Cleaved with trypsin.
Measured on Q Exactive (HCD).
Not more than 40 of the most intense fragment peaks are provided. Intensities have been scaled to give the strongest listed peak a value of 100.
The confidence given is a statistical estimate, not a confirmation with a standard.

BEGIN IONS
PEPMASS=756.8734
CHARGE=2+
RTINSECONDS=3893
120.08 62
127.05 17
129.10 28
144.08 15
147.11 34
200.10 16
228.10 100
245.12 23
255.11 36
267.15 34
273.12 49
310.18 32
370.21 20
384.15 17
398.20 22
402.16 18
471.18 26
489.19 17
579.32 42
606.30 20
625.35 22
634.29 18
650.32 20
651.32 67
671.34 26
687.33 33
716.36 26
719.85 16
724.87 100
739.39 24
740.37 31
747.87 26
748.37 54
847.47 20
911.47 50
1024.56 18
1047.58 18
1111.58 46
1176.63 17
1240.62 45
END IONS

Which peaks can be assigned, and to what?
147.11  y1 +K
310.18  y2 +Y
579.32  y5 +PTA
911.47  y8 +GM(ox)K
1024.56  y9 +L
1111.58  y10 +S
1240.62  y11 +E
671.34  y12++ +T
273.12  b2 +(cam)-NT
402.16  b3 +E
489.19  b4 +S
129.10  y1-H2O
847.47  y8-CH4SO
1047.58  y10-CH4SO
1176.63  y11-CH4SO
255.11  b2-H2O
384.15  b3-H2O
471.18  b4-H2O
144.08  a1
245.12  a2
724.87  p-CH4SO++
748.37  p-NH3++

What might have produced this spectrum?
(cam)-NTESLGM(ox)KPTAYK
Probability correct: 85%

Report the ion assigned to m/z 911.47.
At m/z 911.47 the ion is y8, which denotes the last 8 residues (GMKPTAYK), charge 1+.

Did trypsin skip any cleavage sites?
No missed cleavages.

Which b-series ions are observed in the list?
b2, b3 and b4.